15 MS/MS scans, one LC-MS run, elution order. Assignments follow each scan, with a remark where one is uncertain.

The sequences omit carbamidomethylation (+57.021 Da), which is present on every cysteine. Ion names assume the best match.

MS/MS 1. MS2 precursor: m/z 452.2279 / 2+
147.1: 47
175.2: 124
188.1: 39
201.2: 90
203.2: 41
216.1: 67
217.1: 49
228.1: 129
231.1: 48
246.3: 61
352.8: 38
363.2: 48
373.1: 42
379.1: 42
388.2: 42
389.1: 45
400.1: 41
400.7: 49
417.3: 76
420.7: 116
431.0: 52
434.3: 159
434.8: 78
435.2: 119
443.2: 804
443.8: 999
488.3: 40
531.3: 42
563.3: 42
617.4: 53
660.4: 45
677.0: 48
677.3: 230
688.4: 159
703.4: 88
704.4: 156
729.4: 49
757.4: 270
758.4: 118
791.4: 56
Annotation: none made
Top candidate: no reliable match

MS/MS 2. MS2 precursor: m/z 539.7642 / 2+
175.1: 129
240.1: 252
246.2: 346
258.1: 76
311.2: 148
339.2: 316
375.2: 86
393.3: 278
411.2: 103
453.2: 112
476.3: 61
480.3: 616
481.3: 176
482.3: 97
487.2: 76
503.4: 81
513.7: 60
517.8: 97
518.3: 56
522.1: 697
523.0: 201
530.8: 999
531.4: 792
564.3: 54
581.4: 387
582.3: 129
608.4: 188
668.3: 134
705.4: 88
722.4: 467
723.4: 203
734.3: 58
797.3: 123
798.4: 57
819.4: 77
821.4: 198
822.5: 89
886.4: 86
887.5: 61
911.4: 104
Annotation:
ion	m/z
y_1+ +R	175.1
y_2+ +A	246.2
y_3+ +F	393.3
y_4+ +S	480.3
y_5+ +Q	608.4
y_6+ +N	722.4
y_7+ +V	821.4
y_7++	411.2
b_2+ +EQ	258.1
y_3-H2O+	375.2
y_6-NH3+	705.4
b_2-H2O+	240.1
b_3-H2O+	339.2
b_4-H2O+	453.2
b_5-H2O+	581.4
b_6-H2O+	668.3
b_8-H2O+	886.4
precursor-H2O++	530.8
y_4+ isotope	481.3
y_6+ isotope	723.4
y_7+ isotope	822.5
Top candidate: EQVNQSFAR
Probability correct: 99%
Other candidates: nothing close
Calculated mass: 1077.5203 Da
Taxon: Prymnesium parvum

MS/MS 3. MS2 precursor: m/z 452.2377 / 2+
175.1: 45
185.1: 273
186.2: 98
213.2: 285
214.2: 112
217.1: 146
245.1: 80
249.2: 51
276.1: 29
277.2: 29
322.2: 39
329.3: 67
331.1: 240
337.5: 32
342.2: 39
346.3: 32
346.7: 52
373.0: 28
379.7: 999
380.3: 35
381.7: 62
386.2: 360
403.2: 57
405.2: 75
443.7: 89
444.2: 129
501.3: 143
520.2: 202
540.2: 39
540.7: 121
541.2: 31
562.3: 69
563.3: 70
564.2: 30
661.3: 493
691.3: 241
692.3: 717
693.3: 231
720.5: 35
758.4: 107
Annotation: none made
Top candidate: unidentified

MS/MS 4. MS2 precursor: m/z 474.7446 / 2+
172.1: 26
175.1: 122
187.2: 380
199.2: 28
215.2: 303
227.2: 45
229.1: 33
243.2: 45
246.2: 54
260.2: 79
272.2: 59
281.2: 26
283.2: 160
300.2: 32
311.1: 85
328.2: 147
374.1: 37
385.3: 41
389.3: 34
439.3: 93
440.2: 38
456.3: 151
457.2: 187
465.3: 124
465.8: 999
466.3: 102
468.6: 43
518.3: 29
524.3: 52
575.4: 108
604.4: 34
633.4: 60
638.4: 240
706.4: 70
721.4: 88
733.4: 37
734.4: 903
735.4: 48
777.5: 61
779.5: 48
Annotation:
ion	m/z
y_2+ +LK	260.2
y_3+ +E	389.3
y_4+ +E	518.3
y_5+ +D	633.4
y_6+ +T	734.4
b_2+ +TL	215.2
y_2-NH3+	243.2
a_2+	187.2
precursor-H2O++	465.8
y_6+ isotope	735.4
Top candidate: TLTDEELK
Probability correct: 80%
Other candidates: other, 20%

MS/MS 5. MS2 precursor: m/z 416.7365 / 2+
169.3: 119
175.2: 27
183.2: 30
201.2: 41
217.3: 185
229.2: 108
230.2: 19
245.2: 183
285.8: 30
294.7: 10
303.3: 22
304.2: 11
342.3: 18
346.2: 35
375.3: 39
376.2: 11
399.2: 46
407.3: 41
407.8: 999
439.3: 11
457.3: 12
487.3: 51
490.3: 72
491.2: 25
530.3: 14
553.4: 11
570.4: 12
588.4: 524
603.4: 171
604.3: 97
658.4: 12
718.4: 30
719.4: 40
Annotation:
ion	m/z
y_1+ +R	175.2
y_2+ +Q	303.3
y_4+ +AL	487.3
y_5+ +T	588.4
y_6+ +M	719.4
b_2+ +LM	245.2
b_3+ +T	346.2
b_5+ +AL	530.3
b_6+ +Q	658.4
y_5-H2O+	570.4
y_5-H2O++	285.8
a_2+	217.3
precursor-H2O++	407.8
Top candidate: LMTALQR
Probability correct: 80%
Other candidates: other, 20%

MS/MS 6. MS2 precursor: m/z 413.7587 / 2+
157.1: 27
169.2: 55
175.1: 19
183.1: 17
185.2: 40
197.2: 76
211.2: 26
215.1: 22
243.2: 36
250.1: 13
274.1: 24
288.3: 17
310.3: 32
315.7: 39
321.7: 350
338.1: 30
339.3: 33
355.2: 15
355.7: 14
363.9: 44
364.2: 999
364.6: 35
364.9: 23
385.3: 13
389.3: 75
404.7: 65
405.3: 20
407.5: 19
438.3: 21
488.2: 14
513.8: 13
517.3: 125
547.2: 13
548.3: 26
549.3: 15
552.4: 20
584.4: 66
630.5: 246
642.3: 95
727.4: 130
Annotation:
ion	m/z
y_3+ +LTR	389.3
y_6+ +GPV	642.3
y_6++	321.7
b_2+ +AI	185.2
b_4+ +GP	339.3
b_5+ +V	438.3
Top candidate: AIGPVLTR
Probability correct: 40%
Other candidates: other, 60%

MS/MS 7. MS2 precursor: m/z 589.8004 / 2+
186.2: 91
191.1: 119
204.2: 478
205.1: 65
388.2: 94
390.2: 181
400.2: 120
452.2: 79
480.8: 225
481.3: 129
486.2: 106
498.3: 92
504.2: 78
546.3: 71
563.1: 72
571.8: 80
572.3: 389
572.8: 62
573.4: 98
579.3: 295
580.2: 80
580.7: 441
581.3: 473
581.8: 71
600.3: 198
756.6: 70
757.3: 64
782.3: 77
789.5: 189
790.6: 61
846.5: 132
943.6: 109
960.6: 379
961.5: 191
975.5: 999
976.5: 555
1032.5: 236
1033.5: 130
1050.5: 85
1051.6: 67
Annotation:
ion	m/z
y_2+ +GK	204.2
y_4+ +GE	390.2
y_6+ +PL	600.3
y_7+ +R	756.6
y_8++ +F	452.2
y_9+ +G	960.6
y_9++	480.8
y_10++ +M	546.3
b_5+	579.3
b_7+ +PL	789.5
b_8+ +G	846.5
b_9+ +E	975.5
b_10+ +G	1032.5
y_2-H2O+	186.2
y_5-NH3+	486.2
y_9-NH3+	943.6
a_2+	191.1
precursor-H2O++	581.3
b_5+ isotope	580.2
b_7+ isotope	790.6
y_9+ isotope	961.5
b_9+ isotope	976.5
b_10+ isotope	1033.5
Top candidate: SMGFRPLGEGK
Probability correct: 99%
Other candidates: nothing close
Calculated mass: 1177.5914 Da
Taxon: Prymnesium parvum

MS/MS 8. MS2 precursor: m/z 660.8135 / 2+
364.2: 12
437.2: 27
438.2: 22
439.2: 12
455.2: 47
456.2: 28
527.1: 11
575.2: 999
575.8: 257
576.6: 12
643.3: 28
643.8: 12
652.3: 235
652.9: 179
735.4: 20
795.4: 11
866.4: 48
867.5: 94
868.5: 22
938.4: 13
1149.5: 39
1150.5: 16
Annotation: none made
Top candidate: no peptide assigned

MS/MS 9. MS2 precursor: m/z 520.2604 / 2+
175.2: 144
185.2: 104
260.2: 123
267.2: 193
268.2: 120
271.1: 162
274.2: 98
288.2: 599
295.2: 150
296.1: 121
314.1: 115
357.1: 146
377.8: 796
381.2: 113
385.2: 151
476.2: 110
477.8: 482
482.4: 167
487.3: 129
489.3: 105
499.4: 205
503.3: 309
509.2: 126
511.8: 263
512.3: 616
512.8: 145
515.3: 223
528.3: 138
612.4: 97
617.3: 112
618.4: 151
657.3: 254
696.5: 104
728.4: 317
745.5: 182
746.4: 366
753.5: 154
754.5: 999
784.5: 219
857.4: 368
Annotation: none made
Top candidate: unassigned

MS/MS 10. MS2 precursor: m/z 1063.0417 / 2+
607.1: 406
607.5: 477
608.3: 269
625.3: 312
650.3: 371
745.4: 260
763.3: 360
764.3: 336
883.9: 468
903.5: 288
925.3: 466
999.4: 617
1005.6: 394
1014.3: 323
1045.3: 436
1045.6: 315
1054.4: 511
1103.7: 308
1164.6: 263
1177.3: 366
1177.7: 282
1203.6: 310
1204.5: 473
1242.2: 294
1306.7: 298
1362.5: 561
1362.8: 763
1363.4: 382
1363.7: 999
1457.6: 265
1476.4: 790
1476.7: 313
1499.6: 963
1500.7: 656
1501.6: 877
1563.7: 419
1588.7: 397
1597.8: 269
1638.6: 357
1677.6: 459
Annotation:
ion	m/z
y_11+	1204.5
y_13+ +GT	1362.5
y_14+ +H	1499.6
y_19++	999.4
b_8+	763.3
b_8-H2O+	745.4
b_10-H2O+ or y_8+	903.5
precursor-H2O++	1054.4
y_14+ isotope	1500.7
Top candidate: AGATVLIHGTSLTEAQAEAER
Probability correct: 90%
Other candidates: nothing close
Calculated mass: 2124.0811 Da
Taxon: Prymnesium parvum

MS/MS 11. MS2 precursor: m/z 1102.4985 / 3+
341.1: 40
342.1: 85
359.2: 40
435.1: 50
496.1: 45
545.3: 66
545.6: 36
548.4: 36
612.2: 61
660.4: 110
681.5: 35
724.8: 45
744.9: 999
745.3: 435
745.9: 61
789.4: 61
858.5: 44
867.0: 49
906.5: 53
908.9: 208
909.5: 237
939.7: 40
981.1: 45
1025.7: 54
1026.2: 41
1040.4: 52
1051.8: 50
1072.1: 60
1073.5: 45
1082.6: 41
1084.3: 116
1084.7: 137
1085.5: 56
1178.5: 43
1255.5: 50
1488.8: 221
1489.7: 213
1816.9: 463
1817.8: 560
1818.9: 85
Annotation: none made
Top candidate: unknown

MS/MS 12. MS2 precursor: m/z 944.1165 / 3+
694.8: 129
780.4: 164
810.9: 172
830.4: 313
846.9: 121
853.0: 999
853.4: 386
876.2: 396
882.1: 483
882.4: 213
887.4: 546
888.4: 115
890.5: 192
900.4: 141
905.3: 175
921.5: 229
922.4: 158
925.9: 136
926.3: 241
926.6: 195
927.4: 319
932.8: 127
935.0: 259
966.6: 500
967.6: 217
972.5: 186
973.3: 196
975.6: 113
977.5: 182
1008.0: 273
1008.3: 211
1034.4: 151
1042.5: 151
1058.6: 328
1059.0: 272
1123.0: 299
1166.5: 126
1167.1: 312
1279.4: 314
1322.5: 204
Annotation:
ion	m/z
y_20++	977.5
y_21++ +Y	1059.0
y_26++	1279.4
y_26+++	853.4
b_13++	694.8
b_15++ +VA	780.4
b_19++	973.3
Top candidate: MAAAARAAYEEPRVAAAEDSGSAGSAPPR
Probability correct: 60%
Other candidates: other, 40%

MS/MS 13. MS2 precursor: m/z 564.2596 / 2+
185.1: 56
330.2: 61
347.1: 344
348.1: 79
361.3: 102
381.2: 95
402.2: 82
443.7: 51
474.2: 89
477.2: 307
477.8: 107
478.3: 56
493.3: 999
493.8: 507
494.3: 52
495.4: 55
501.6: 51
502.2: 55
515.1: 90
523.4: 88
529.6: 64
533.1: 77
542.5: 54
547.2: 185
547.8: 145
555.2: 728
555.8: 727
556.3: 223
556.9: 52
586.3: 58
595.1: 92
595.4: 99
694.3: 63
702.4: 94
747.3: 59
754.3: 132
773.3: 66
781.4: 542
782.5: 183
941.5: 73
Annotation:
ion	m/z
y_5+	595.4
y_6+ +V	694.3
y_7+ +S	781.4
y_8+ +C	941.5
b_2+ +WC	347.1
b_4+ +SV	533.1
b_4-H2O+	515.1
b_5-H2O+	586.3
precursor-H2O++	555.2
y_7+ isotope	782.5
Top candidate: WCSVADYVK
Probability correct: 80%
Other candidates: other, 20%

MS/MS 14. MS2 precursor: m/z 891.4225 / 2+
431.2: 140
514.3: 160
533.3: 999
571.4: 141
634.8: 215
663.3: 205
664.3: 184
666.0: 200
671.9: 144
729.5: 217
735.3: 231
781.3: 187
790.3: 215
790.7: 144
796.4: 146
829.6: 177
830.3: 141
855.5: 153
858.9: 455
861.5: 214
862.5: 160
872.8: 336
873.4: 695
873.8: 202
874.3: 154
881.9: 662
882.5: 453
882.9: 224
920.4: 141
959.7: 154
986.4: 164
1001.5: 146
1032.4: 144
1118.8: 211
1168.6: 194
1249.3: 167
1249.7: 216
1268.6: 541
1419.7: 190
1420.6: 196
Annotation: none made
Top candidate: none found

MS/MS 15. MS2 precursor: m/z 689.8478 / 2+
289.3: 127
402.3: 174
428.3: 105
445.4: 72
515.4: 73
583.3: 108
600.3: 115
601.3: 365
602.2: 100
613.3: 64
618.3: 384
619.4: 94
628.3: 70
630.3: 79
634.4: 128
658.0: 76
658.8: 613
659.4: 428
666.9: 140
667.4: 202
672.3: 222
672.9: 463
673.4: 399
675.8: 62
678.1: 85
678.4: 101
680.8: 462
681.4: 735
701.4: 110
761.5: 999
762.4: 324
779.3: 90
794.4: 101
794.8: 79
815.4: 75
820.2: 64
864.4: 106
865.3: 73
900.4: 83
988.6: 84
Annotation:
ion	m/z
y_7+	761.5
y_9+ +NL	988.6
b_6+	618.3
y_4-H2O+	402.3
b_6-H2O+	600.3
b_6-NH3+	601.3
b_8-H2O+	794.4
precursor-H2O++	680.8
b_6-NH3+ isotope	602.2
b_6+ isotope	619.4
y_7+ isotope	762.4
Top candidate: GSVFNLPPFDASK
Probability correct: 35%
Other candidates: other, 65%

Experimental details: The biological material was derived from Prymnesium parvum. Conditions of this sample: strain: 12B1; material: lyophilized cell pellet; extract: tryptic peptides (urea/SDS lysate). Digestion protease: trypsin. The fragmentation method was CID, and the measurements were made on Orbitrap Fusion. The fragment scans are low resolution (about ±0.5 m/z).